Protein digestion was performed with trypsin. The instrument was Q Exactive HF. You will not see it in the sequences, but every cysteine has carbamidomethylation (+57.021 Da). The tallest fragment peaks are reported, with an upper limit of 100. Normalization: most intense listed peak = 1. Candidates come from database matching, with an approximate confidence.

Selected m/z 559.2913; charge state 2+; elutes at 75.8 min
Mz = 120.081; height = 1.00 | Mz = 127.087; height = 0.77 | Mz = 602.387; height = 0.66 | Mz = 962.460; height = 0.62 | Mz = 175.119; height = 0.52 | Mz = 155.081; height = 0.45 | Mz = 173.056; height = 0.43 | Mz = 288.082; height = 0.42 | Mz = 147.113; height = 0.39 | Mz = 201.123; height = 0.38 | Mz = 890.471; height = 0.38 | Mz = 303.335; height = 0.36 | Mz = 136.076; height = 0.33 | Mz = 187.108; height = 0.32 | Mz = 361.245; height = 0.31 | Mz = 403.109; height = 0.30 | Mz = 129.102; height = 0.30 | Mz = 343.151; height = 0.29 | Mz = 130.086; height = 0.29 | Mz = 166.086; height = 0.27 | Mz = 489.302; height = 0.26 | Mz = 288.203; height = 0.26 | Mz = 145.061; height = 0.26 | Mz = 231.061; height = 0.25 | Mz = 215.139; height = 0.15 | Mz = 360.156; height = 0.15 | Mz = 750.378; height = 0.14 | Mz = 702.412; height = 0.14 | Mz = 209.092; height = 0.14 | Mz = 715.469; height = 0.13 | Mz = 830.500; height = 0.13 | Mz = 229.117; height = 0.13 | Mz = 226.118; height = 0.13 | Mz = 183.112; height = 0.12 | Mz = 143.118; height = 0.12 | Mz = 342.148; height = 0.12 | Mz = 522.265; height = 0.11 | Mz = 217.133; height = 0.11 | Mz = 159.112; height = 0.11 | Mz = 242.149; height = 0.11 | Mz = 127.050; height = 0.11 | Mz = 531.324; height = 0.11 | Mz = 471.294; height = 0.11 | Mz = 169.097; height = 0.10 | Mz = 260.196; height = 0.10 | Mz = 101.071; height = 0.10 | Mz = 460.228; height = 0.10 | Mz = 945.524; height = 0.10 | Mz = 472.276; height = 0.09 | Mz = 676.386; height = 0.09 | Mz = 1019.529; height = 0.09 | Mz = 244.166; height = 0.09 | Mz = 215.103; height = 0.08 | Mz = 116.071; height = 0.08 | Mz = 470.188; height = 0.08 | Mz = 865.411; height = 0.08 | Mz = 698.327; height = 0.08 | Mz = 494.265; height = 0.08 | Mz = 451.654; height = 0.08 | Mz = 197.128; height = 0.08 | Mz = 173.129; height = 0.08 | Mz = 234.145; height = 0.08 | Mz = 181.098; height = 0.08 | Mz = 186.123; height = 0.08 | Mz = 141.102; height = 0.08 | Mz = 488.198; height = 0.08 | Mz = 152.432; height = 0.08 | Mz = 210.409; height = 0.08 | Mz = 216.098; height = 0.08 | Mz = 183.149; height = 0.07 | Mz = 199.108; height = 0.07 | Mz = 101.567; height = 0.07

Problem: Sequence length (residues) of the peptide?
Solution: The peptide is 10 residues long.

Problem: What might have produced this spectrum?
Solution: DGDDIIQTLK 99%

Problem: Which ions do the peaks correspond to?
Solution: immonium Q = 101.071; y1-H2O = 129.102; y1-NH3 = 130.086; a2 = 145.061; y1 = 147.113; b2 = 173.056; y2 = 260.196; b3 = 288.082; y3 = 361.245; b4 = 403.109; y4-H2O = 471.294; y4-NH3 = 472.276; y4 = 489.302; y5 = 602.387; y6 = 715.469; y7 = 830.500; y8 = 945.524

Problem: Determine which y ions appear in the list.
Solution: y1, y2, y3, y4, y5, y6, y7 and y8.

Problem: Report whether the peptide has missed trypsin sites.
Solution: The peptide contains none.

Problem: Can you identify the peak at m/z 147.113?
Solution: Peak m/z 147.113 -> y1: the last residue (K), charge 1+.